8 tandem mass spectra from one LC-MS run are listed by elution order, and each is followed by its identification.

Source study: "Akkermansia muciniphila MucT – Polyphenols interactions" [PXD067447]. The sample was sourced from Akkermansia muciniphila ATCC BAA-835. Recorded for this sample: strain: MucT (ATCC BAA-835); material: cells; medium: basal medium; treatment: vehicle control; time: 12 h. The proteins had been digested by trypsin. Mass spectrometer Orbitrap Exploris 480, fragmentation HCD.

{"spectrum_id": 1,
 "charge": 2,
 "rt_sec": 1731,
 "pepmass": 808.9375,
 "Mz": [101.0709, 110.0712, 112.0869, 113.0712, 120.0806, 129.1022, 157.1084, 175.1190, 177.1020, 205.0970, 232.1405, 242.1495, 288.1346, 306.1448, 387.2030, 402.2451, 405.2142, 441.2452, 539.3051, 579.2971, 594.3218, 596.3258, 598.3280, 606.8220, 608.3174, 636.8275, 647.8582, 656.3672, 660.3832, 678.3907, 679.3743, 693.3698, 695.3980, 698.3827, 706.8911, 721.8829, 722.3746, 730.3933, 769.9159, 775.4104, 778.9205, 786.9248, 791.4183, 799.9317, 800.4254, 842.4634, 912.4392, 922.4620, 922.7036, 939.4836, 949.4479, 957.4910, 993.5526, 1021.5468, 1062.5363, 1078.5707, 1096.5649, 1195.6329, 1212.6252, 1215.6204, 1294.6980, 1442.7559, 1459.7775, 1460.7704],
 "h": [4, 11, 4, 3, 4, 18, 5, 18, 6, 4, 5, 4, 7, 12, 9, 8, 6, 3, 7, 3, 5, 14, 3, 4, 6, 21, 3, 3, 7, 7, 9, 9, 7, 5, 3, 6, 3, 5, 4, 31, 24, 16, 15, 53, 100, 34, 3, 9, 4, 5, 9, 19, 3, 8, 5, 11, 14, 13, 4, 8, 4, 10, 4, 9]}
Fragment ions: y1 +R = 175.12, y2 +G = 232.14, y4 +GI = 402.25, y5 +H = 539.31, y6 +G = 596.33, y7 +V = 695.40, y8 +F = 842.46, y9 +D = 957.49, y12 2+ +VVR = 656.37, y13 2+ +T = 706.89, b2 +GF = 205.10, b3 +T = 306.14, b4 +V = 405.21, b6 +VR = 660.38, b7 +D = 775.41, b9 +FV = 1021.55, b10 +G = 1078.57, b11 +H = 1215.62, b11 2+ = 608.32, b12 2+ +G = 636.83, b13 2+ +I = 693.37, b14 +G = 1442.76, b14 2+ = 721.88, y1-H2O = 157.11, y6-NH3 = 579.30, y9-H2O = 939.48, y10-NH3 = 1096.56, y11-NH3 = 1195.63, y12-NH3 = 1294.70, y12-NH3 2+ = 647.86, y13-NH3 2+ = 698.38, b3-H2O = 288.13, b4-H2O = 387.20, a2 = 177.10, a9 = 993.55, precursor-H2O 2+ = 799.93, precursor-NH3 2+ = 800.43, imm(H) = 110.07, imm(R-NH3) = 112.09, imm(F) = 120.08
Assignment: GFTVVRDFVGHGIGR
Match confidence: confident

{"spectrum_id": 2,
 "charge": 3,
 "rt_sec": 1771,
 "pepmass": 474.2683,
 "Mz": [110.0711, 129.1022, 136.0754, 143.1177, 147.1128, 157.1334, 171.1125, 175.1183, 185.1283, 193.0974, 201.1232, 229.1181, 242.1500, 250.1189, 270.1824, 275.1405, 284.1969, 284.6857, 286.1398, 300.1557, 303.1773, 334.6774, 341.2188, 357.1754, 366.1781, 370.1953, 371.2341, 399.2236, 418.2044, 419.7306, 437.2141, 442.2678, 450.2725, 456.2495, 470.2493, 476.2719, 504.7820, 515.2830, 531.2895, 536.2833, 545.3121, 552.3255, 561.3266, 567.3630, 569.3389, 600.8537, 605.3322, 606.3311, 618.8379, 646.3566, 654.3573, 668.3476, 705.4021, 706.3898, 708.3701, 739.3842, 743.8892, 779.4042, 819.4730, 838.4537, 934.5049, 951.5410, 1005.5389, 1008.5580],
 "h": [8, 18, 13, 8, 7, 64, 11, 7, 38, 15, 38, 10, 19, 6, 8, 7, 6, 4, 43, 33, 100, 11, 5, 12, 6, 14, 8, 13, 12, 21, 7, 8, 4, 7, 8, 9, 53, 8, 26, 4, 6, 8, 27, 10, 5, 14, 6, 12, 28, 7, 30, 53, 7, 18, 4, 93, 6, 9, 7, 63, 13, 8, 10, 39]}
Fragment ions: y1 +R = 175.12, y2 +Q = 303.18, y3 +D = 418.20, y4 +L = 531.29, y5 +H = 668.35, y5 2+ = 334.68, y6 +A = 739.38, y6 2+ = 370.20, y7 +V = 838.45, y7 2+ = 419.73, y8 +L = 951.54, y8 2+ = 476.27, y9 +G = 1008.56, y9 2+ = 504.78, y10 2+ +I = 561.33, y11 2+ +D = 618.84, y12 2+ +A = 654.36, b2 +LA = 185.13, b3 +D = 300.16, y8-NH3 = 934.50, y10-H2O 2+ = 552.33, a2 = 157.13, int IG-CO = 143.12, int IG = 171.11, int DI-CO = 201.12, int DI = 229.12, int GLV = 270.18, int IGL = 284.20, int DIG = 286.14, int GLVA = 341.22, int LDQ = 357.18, int HLD = 366.18, int DIGL = 399.22, int AHLD = 437.21, imm(H) = 110.07
Assignment: LADIGLVAHLDQR
Match confidence: confident

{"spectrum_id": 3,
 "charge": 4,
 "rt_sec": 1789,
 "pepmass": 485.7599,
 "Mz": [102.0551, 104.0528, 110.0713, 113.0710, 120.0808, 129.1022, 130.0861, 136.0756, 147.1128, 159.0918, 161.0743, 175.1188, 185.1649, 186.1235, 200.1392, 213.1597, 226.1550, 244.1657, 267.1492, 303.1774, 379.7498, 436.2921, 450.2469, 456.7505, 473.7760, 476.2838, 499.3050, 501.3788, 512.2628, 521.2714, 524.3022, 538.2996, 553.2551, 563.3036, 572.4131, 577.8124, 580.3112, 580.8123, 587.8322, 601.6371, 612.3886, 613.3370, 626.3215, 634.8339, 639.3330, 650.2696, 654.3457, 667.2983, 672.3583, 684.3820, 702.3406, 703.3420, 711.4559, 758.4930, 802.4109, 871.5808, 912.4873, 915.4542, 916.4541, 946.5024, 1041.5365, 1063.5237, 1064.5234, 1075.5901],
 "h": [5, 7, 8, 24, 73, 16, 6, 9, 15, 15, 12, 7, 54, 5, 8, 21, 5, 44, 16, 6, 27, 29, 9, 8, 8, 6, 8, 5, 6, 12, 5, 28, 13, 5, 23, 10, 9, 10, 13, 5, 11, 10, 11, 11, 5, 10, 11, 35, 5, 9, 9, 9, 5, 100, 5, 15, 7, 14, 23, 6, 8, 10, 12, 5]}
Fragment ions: y1 +R = 175.12, y2 +Q = 303.18, y3 +F = 450.25, y4 +C = 553.26, y5 +N = 667.30, y14 3+ = 521.27, b9 2+ = 473.78, b10 +E = 1075.59, b10 2+ = 538.30, b11 2+ +V = 587.83, y5-NH3 = 650.27, imm(E) = 102.06, imm(H) = 110.07, imm(F) = 120.08
Assignment: IQHKPGTLAEVVNCFQR
Match confidence: confident

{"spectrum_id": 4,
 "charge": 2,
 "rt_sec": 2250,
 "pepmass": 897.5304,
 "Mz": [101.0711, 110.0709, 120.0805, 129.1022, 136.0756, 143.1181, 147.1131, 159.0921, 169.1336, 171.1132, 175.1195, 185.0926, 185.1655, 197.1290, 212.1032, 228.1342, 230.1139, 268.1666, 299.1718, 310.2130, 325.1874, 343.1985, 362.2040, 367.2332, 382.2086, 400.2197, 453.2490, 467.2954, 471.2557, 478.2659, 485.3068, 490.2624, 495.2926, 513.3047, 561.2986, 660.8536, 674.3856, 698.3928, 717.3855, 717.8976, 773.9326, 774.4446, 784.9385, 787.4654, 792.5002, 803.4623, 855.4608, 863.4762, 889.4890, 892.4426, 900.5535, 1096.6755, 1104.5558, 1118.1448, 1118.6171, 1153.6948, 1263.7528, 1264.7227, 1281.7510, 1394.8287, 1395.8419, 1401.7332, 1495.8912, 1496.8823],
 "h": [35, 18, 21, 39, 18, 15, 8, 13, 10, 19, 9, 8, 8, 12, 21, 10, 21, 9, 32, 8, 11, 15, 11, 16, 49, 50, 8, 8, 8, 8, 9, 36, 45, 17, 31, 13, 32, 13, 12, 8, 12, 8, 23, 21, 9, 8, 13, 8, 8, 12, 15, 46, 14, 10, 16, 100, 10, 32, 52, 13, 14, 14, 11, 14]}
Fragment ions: y1 +K = 147.11, y4 +GTG = 362.20, y6 +GA = 490.26, y7 +A = 561.30, y8 +L = 674.39, y9 +I = 787.47, y10 +L = 900.55, y12 +PV = 1096.68, y13 +G = 1153.69, y14 +Q = 1281.75, y15 +L = 1394.83, y16 +T = 1495.89, b2 +AV = 171.11, b3 +Q = 299.17, b4 +T = 400.22, b5 +L = 513.30, y1-H2O = 129.10, y14-H2O = 1263.75, y14-NH3 = 1264.72, b4-H2O = 382.21, b5-H2O = 495.29, a2 = 143.12, a5 = 485.31, int PV-CO = 169.13, int PV = 197.13, int QT-H2O = 212.10, int VQ = 228.13, int QT = 230.11, int PVL = 310.21, int QTL-H2O = 325.19, int QTL = 343.20, int GPVL = 367.23, int QTLQ = 471.26, imm(Q) = 101.07, y15 M+1 = 1395.84, y16 M+1 = 1496.88
Assignment: AVQTLQGPVLILAGAGTGK
Match confidence: confident

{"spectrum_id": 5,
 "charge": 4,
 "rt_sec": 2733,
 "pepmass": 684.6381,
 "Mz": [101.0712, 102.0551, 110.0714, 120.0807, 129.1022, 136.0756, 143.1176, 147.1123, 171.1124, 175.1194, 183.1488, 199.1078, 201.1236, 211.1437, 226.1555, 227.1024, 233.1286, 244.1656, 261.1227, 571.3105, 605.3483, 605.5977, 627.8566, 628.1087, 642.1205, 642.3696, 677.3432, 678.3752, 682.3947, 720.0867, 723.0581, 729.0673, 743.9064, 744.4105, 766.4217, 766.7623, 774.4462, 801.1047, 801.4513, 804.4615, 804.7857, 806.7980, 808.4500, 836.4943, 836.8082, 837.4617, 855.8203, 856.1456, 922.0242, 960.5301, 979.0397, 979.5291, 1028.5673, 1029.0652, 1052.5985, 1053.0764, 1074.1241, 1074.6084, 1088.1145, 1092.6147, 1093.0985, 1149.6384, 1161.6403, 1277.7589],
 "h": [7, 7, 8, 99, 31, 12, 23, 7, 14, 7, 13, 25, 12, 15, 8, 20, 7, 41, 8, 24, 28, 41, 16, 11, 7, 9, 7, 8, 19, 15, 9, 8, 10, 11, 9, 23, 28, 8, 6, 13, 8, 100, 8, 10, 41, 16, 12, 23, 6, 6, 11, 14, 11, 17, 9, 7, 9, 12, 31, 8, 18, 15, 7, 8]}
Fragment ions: y1 +K = 147.11, y2 +P = 244.17, y10 2+ = 571.31, y12 2+ +PD = 677.34, y18 3+ = 682.39, y19 3+ +L = 720.09, y20 3+ +Y = 774.45, y21 3+ +P = 806.80, y21 4+ = 605.35, y22 3+ +F = 855.82, b2 +GL = 171.11, y1-H2O = 129.10, y2-H2O = 226.16, b18-H2O 2+ = 1052.60, b18-NH3 2+ = 1053.08, a2 = 143.12, imm(H) = 110.07, imm(F) = 120.08, imm(Y) = 136.08, y21 4+ M+1 = 605.60
Assignment: GLFPYLPVRLLLPDHFRSDLAAPK
Match confidence: probable

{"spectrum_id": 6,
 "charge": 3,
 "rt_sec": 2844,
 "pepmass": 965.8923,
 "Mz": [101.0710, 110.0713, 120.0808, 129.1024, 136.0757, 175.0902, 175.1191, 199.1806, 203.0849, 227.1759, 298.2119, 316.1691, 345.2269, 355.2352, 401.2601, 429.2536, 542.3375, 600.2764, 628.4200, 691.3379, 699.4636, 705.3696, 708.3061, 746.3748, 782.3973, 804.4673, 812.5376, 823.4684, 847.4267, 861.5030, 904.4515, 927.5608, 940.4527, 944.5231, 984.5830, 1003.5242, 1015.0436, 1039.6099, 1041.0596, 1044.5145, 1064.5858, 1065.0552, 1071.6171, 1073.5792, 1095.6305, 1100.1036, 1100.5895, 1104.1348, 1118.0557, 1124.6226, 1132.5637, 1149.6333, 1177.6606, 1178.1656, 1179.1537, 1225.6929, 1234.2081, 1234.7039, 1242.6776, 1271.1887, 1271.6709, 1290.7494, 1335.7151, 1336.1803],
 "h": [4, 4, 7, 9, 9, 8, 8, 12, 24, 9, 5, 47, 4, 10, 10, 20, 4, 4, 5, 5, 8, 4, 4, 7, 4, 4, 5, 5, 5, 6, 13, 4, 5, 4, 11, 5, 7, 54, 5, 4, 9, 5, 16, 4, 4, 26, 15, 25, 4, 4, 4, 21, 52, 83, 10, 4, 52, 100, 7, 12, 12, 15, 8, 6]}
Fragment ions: y1 +R = 175.12, y8 = 944.52, y9 +E = 1073.58, y13 2+ = 804.47, y17 2+ = 1039.61, y18 2+ +E = 1104.13, y19 2+ +F = 1177.66, y20 2+ +L = 1234.21, y21 2+ +I = 1290.75, b2 +MA = 203.08, b3 +L = 316.17, b4 +I = 429.25, b5 +L = 542.34, y18-NH3 2+ = 1095.63, y20-NH3 2+ = 1225.69, a2 = 175.09, a4 = 401.26, int LI-CO = 199.18, int LI = 227.18, int ALI = 298.21, imm(H) = 110.07, imm(F) = 120.08, imm(Y) = 136.08, y19 2+ M+1 = 1178.17, y20 2+ M+1 = 1234.70
Assignment: MALILFEPFIIHRLKELGYVHTVR
Match confidence: probable

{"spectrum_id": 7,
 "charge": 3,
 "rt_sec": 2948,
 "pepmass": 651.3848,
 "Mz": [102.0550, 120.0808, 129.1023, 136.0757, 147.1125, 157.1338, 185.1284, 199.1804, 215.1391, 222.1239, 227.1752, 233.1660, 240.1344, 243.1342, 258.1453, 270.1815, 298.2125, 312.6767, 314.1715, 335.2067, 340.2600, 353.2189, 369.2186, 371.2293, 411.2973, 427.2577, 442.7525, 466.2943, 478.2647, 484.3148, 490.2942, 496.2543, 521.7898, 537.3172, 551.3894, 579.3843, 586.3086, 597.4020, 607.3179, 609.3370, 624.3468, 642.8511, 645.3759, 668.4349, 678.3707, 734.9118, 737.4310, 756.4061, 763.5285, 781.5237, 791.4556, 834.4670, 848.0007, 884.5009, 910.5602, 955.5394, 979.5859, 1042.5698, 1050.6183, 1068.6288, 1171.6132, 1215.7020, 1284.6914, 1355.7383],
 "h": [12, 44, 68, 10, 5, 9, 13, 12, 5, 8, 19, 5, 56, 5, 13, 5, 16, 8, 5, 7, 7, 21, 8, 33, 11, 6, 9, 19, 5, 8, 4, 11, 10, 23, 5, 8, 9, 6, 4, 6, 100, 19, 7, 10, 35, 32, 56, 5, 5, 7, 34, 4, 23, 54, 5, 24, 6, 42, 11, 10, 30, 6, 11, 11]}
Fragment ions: y1 +K = 147.11, y4 +AYR = 537.32, y5 +S = 624.35, y5 2+ = 312.68, y6 +L = 737.43, y6 2+ = 369.22, y7 +F = 884.50, y7 2+ = 442.75, y8 +A = 955.54, y9 +S = 1042.57, y9 2+ = 521.79, y10 +E = 1171.61, y10 2+ = 586.31, y11 +L = 1284.69, y11 2+ = 642.85, y12 +A = 1355.74, y12 2+ = 678.37, y13 2+ +L = 734.91, y14 2+ +L = 791.46, y15 2+ +I = 848.00, b2 +EK = 258.15, b3 +I = 371.23, b4 +L = 484.31, b5 +L = 597.40, b6 +A = 668.43, b7 +L = 781.52, b8 +E = 910.56, b10 +SA = 1068.63, b11 +F = 1215.70, y1-H2O = 129.10, y5-NH3 = 607.32, b2-H2O = 240.13, b3-H2O = 353.22, b5-H2O = 579.38, b9-H2O = 979.59, b9-H2O 2+ = 490.29, b10-H2O = 1050.62, a1 = 102.06, precursor-H2O 3+ = 645.38, int LA-CO = 157.13, int LA = 185.13, int IL-CO = 199.18, int LE-CO = 215.14, int IL = 227.18, int LE = 243.13, int LLA = 298.21, int ALE = 314.17, int ILL = 340.26, int ILLA = 411.30, int LALE = 427.26, imm(F) = 120.08, imm(Y) = 136.08
Assignment: EKILLALESAFLSAYRK
Match confidence: probable

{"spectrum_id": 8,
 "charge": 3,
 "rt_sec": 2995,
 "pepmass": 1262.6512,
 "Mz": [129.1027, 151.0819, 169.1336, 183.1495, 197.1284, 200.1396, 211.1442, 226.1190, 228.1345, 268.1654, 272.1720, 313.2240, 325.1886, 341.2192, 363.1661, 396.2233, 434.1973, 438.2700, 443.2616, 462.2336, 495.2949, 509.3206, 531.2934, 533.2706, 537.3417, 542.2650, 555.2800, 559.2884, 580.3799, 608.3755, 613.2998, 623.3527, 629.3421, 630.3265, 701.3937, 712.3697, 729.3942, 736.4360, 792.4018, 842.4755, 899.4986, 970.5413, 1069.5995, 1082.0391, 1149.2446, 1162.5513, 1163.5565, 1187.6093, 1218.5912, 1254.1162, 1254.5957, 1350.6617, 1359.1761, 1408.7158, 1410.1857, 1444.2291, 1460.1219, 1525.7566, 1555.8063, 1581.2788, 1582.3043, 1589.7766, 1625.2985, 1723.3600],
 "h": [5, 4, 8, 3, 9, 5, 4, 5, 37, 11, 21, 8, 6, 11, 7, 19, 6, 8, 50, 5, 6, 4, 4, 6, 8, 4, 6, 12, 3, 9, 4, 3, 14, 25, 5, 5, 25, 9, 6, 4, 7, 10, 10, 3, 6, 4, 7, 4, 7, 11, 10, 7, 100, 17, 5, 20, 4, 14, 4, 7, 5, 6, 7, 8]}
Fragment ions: y4 = 443.26, y5 +W = 629.34, y6 +Y = 792.40, y12 = 1555.81, y17 2+ = 1082.04, y20 2+ +GTD = 1218.59, y21 2+ +A = 1254.12, y23 2+ +PI = 1359.18, y24 2+ +V = 1408.72, y25 2+ +A = 1444.23, y26 2+ +Y = 1525.76, y27 2+ +Q = 1589.78, y28 2+ +A = 1625.30, y30 2+ +PV = 1723.36, b3 +AGV = 228.13, b4 +L = 341.22, b5 +P = 438.27, b6 +V = 537.34, b7 +A = 608.38, b8 +Q = 736.44, b9 +Y = 899.50, b10 +A = 970.54, b11 +V = 1069.60, y1-H2O = 129.10, y27-NH3 2+ = 1581.28, a3 = 200.14, a4 = 313.22, a7 = 580.38, int PV-CO = 169.13, int LP-CO = 183.15, int PV = 197.13, int LP = 211.14, int PQ = 226.12, int PVA = 268.17, int AQY = 363.17, int PVAQ = 396.22, int VAQY = 462.23, int PIAGTD = 555.28, int PVAQY = 559.29, int PVAQYA = 630.33
Assignment: AGVLPVAQYAVPIAGTDVTYEDLSMRYLYWPQAK
Match confidence: probable